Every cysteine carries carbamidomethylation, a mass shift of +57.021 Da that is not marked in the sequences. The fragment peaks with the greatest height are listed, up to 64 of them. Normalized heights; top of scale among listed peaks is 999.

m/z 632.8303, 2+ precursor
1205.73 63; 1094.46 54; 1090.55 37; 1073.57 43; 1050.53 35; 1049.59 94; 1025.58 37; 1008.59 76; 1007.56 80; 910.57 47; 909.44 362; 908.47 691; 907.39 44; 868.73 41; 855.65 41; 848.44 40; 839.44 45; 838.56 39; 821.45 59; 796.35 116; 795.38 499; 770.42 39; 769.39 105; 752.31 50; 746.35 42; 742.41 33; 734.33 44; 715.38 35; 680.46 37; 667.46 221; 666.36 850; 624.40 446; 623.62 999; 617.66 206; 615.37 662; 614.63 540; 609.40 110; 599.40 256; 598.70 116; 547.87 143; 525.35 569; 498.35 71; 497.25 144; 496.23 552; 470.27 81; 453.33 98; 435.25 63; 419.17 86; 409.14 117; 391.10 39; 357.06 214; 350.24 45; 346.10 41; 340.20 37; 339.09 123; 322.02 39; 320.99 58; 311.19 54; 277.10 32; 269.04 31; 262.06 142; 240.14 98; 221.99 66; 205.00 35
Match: (ac)-QSVLEGLSFSR
Confidence: 0.80
Ions assigned:
| m/z | ion |
|---|---|
| 623.62 | precursor-H2O²⁺ |
| 666.36 | y6 |
| 908.47 | y8 |
| 496.23 | y4 |
| 795.38 | y7 |
| 909.44 | y8 M+1 |
| 599.40 | b5 |
| 667.46 | y6 M+1 |
| 357.06 | b3 |
| 497.25 | y4 M+1 |
| 547.87 | y10²⁺ |
| 262.06 | y2 |
| 339.09 | b3-H2O |
| 409.14 | y3 |
| 796.35 | y7 M+1 |
| 609.40 | y5 |
| 769.39 | b7 |
| 453.33 | b4-NH3 |
| 240.14 | b2-H2O |
| 470.27 | b4 |
| 1007.56 | y9 |
| 752.31 | b7-NH3 |
| 839.44 | b8-NH3 |
| 1073.57 | b10-NH3 |
| 391.10 | y3-H2O |
| 770.42 | b7 M+1 |
| 1090.55 | b10 |

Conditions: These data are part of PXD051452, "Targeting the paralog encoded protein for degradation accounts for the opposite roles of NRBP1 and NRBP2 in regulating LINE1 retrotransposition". Sampled organism(s): Homo sapiens. Digestion protease: trypsin. Fragments were measured at unit resolution, so match them within 0.5 m/z.